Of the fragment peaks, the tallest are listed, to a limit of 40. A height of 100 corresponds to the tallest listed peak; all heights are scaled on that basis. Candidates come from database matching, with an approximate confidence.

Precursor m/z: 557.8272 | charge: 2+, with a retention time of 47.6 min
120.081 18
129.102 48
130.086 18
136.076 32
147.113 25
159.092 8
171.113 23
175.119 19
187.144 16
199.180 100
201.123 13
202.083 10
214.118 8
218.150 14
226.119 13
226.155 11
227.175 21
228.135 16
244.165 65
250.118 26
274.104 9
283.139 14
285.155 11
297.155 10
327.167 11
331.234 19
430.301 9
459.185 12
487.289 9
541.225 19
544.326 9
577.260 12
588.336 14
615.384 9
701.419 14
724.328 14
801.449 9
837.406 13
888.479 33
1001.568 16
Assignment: IGGSVITGSVPK
Match probability: 0.99
Formula: C49H87N13O16 | Monoisotopic mass: 1113.6394 Da | Precursor mass error: +0.4 ppm | Matched intensity: 36% | Cleavages seen: 8 of 11 | Precursor neutral mass: 1113.640 Da
Annotated peaks:
- 244.17: y2
- 129.10: y1-H2O
- 147.11: y1
- 171.11: b2
- 130.09: y1-NH3
- 1001.57: y11
- 228.14: b3
- 588.34: y6
- 701.42: y7
- 226.16: y2-H2O
- 202.08: internal GGS
- 297.16: b4-H2O
- 487.29: y5

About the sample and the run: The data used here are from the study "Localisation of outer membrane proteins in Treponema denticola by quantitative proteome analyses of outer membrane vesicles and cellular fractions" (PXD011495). Taxonomy: Treponema denticola ATCC 35405. Conditions of this sample: strain: ATCC 35405. The protein sample was treated with trypsin for digestion. Acquisition was done on Q Exactive.